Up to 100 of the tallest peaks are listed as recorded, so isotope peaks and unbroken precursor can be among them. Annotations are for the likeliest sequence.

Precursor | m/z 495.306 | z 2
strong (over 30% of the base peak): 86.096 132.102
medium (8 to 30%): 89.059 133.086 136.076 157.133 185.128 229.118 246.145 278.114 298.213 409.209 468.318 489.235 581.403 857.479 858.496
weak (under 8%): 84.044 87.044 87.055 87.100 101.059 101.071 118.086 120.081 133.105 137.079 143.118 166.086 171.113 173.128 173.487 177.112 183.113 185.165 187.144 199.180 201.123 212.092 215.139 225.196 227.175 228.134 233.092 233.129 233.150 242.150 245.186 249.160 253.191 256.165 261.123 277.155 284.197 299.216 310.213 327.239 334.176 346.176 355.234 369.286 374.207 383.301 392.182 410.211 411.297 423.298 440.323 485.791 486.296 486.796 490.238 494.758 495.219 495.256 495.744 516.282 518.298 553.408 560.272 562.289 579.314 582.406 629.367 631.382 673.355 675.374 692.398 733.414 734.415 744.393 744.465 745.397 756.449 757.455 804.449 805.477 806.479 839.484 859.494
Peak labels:
132.102: y1
246.145: y2
409.209: y3
579.314: y5
692.398: y6
805.477: y7
185.128: b2
298.213: b3
411.297: b4
468.318: b5
581.403: b6
744.465: b7
228.134: y2-H2O
229.118: y2-NH3
392.182: y3-NH3
562.289: y5-NH3
675.374: y6-NH3
157.133: a2
383.301: a4
440.323: a5
553.408: a6
486.296: p-H2O++
143.118: internal LG-CO
171.113: internal LG
199.180: internal LL-CO
227.175: internal LL
249.160: internal IY-CO
277.155: internal IY
278.114: internal YN
284.197: internal LLG
334.176: internal GIY
86.096: imm(L/I)
87.055: imm(N)
136.076: imm(Y)
87.100: imm(L/I) isotope
133.105: y1 isotope
137.079: imm(Y) isotope
299.216: b3 isotope
410.211: y3 isotope
486.796: p-H2O++ isotope
582.406: b6 isotope
806.479: y7 isotope
Shortlist: {"ALLLGIYNL": "99%"}
Modified residues: none | Elemental formula: C48H80N10O12 | Explained intensity: 63% | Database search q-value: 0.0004 | Neutral mass: 988.597 Da | Residues whose order the peaks leave open: A1-L2

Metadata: Taxonomy: Homo sapiens. Sample conditions: run type: fraction series; strain: SK-N-MC expressing HLA-A*02:01; material: cells; health: Ewing sarcoma; treatment: interferon gamma; dose: 100 IU/mL; time: 24 h; extract: HLA class I peptides (bb7.2 immunoprecipitation); fraction: 4. Undigested sample; no protease applied. Instrument and fragmentation method: Orbitrap Fusion, HCD.